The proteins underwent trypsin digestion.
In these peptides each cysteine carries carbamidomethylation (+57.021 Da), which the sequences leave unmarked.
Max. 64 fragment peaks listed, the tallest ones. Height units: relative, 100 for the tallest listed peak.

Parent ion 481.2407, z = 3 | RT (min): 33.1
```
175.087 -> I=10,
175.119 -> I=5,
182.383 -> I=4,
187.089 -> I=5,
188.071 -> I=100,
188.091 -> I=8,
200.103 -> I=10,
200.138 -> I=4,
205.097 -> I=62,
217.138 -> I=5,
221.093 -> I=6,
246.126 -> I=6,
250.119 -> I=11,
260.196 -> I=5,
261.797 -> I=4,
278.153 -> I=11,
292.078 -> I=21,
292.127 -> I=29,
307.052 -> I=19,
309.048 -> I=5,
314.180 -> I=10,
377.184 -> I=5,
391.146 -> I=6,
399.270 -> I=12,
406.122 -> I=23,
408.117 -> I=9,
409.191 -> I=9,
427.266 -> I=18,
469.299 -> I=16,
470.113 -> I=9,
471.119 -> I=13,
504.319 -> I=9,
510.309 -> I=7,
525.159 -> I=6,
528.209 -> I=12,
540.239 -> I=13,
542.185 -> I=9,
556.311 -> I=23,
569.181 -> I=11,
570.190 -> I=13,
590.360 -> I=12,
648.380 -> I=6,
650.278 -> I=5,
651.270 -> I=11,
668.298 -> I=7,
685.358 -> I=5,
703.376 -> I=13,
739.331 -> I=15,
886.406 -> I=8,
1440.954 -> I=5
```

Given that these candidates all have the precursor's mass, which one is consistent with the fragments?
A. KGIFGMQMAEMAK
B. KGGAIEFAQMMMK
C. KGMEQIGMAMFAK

B fits best.

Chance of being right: 0.90
Marked peaks: [(278.153, "y2"), (409.191, "y3"), (205.097, "y3++"), (540.239, "y4"), (668.298, "y5"), (739.331, "y6"), (886.406, "y7"), (314.180, "b4"), (427.266, "b5"), (556.311, "b6"), (703.376, "b7"), (651.270, "y5-NH3"), (685.358, "b7-H2O"), (399.270, "a5"), (391.146, "int. QMM")]